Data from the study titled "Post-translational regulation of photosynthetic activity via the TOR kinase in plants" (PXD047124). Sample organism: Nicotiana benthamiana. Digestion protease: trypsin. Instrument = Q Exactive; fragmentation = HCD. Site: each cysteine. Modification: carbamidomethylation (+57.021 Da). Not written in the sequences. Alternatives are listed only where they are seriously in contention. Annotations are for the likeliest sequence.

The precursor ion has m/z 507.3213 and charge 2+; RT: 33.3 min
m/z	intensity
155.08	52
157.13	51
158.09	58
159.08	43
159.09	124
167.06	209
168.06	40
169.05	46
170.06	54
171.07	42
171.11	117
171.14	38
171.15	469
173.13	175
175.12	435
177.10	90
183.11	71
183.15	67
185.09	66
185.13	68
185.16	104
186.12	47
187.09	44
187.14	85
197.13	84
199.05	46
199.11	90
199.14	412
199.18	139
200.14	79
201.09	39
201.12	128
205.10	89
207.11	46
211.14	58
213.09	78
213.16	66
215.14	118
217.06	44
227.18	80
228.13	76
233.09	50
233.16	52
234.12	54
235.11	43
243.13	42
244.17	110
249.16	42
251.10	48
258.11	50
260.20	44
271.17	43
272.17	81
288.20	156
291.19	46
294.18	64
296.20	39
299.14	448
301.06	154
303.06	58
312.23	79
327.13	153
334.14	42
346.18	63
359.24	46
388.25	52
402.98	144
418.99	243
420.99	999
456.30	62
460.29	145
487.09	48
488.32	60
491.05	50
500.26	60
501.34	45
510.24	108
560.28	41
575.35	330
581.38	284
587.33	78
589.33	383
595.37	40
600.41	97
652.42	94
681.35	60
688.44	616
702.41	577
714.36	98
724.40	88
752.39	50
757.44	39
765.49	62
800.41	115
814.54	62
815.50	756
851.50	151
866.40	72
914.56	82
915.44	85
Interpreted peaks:
ion	m/z
y1-NH3+	158.09
a2+	171.15
y1+	175.12
b2+	199.14
b3+	312.23
y3+	359.24
y4+	460.29
y5+	589.33
y6+	702.41
y7+	815.50
y8+	914.56
First choice: VVILETLAR
Certainty: 0.95
PTMs: none
Theoretical neutral mass: 1012.6281 Da
Precursor mass error: -0.0 ppm
Explained intensity: 27%
Backbone bonds with an ion: 7 of 8
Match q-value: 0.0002
Measured neutral mass: 1012.628 Da
Order not fixed by the main ion series: L7-A8